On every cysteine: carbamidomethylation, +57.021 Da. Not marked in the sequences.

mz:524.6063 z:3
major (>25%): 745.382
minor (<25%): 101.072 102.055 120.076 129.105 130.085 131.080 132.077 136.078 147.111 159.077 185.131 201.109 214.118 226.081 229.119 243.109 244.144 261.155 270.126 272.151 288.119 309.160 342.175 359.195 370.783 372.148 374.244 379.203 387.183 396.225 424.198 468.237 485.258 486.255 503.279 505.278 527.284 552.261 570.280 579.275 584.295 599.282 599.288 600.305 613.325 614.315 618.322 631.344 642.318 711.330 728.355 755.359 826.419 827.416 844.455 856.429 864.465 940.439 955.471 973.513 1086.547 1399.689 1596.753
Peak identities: 147.111 is y1, 261.155 is y3, 131.080 is y3++, 374.244 is y4, 503.279 is y5, 631.344 is y6, 745.382 is y7, 844.455 is y8, 1086.547 is y10, 159.077 is b2, 288.119 is b3, 387.183 is b4, 486.255 is b5, 600.305 is b6, 728.355 is b7, 827.416 is b8, 130.085 is y1-NH3, 613.325 is y6-H2O, 614.315 is y6-NH3, 955.471 is y9-NH3, 468.237 is b5-H2O, 711.330 is b7-NH3, 214.118 is VN internal, 229.119 is EV internal, 243.109 is NQ internal, 342.175 is VNQ internal, 372.148 is NQE internal, 101.072 is imm(Q), 102.055 is imm(E)
Possible sequences:
* SAEVVNQVNQELGGK (confidence 99%)
Elemental formula: C65H110N20O25
Precursor mass error: +1.3 ppm
Explained intensity: 73%
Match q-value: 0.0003
Protein's organism: Cucumis melo

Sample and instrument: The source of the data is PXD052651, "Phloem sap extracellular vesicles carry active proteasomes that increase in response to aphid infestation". The sample material stems from Cucumis melo var. momordica. Proteins were subjected to digestion with trypsin. What were the spectra measured on? TripleTOF 5600.